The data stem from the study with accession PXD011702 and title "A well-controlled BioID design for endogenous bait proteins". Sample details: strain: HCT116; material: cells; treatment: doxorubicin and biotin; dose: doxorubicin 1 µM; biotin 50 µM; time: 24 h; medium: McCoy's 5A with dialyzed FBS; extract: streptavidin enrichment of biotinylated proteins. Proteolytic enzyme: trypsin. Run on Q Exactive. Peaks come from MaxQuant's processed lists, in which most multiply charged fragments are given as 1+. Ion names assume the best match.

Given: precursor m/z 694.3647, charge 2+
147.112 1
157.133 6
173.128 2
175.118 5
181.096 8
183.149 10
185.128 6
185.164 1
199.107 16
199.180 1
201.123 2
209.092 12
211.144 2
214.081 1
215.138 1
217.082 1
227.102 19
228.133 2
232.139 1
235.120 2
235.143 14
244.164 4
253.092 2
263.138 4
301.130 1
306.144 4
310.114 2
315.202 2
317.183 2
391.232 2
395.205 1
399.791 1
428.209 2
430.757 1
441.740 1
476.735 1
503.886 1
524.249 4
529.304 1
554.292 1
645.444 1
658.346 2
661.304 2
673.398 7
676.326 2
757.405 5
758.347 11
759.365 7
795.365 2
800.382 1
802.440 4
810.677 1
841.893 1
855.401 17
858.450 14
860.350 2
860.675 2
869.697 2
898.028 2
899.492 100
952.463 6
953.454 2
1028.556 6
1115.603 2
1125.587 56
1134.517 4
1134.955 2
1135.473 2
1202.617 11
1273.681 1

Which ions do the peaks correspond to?
y(1) 175.12 | y(6) 673.40 | y(7) 802.44 | y(8) 899.49 | y(10) 1125.59 | b(2) 263.14 | y(8)-NH3 2+ 441.74 | y(10)-H2O 2+ 554.29 | a(2) 235.14 | internal AL-CO 157.13 | internal AL 185.13 | internal PE-CO 199.11 | internal PE-H2O 209.09 | internal PE 227.10

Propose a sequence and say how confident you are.
YVPEPENSALLR
Confidence: 99%
Also possible: none

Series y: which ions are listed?
y1, y6, y7, y8 and y10.

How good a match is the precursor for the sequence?
That is an error of +0.4 ppm, since the calculated m/z is 694.3644.

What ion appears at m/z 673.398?
m/z 673.398, ion y(6), the last 6 residues (NSALLR), charge 1+.

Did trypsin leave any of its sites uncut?
Count: 0.